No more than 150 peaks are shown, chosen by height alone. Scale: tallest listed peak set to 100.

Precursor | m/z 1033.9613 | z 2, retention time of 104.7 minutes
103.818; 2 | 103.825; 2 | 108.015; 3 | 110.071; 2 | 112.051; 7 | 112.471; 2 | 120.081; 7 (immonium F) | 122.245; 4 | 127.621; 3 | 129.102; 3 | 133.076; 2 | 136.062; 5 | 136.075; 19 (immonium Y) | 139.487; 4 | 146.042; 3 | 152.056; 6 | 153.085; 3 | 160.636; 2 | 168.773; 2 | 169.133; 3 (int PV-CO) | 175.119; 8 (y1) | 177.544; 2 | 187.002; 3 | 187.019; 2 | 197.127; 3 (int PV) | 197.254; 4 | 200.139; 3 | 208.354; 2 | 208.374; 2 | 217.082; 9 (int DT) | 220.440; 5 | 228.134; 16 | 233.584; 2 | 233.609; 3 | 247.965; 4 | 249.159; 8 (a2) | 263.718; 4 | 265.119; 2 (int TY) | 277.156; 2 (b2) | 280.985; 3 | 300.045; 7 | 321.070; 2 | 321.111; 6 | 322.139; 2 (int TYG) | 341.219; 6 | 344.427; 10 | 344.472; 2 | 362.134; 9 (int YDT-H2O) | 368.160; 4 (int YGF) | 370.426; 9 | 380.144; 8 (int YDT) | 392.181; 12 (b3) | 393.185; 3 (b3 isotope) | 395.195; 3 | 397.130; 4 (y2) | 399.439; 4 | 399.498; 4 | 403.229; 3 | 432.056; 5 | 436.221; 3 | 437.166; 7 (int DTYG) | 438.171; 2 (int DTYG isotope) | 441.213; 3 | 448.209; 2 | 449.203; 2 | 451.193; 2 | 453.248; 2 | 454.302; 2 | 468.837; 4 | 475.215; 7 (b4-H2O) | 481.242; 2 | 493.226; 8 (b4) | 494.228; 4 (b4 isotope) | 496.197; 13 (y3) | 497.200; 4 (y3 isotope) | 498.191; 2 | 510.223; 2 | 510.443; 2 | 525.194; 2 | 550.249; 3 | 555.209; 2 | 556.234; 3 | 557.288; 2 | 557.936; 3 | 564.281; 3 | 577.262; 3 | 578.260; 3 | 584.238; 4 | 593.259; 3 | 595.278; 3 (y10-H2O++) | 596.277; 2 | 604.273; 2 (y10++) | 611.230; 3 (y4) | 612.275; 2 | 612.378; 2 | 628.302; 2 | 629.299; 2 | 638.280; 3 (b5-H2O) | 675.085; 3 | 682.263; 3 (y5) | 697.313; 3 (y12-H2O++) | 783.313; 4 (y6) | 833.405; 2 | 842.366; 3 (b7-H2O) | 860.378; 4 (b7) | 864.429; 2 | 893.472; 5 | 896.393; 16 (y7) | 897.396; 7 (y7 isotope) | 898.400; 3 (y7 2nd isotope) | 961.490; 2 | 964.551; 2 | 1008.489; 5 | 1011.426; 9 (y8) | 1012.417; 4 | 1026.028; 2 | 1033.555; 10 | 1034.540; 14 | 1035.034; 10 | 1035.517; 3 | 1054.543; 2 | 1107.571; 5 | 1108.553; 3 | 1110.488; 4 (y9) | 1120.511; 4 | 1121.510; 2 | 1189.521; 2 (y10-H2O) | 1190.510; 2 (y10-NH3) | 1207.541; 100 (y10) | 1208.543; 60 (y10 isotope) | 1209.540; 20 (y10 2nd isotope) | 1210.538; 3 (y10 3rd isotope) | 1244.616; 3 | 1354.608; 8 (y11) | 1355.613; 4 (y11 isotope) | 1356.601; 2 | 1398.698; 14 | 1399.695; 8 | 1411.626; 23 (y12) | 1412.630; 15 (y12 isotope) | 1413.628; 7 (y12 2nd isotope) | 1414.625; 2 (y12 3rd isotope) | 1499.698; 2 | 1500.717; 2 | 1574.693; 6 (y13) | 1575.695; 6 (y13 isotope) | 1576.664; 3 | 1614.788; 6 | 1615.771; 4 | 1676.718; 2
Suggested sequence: LYDTYGFPVDLTADVC(cys)R (high, 90%)
Formula: C91H135N21O30S2
Precursor error: -2.2 ppm
Backbone bonds with an ion: 15 of 16
From protein: Alanine--tRNA ligase (alaS, Q8X3W8)
Residues: 398-414
Observed mass: 2065.908 Da
Order taken from the database: L1-Y2

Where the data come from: The sample: material: cell-free expression reaction (PURE system); time: 16 h at 37 °C; extract: tryptic digest. Protein digestion was performed with trypsin. Analysis was carried out on Q Exactive.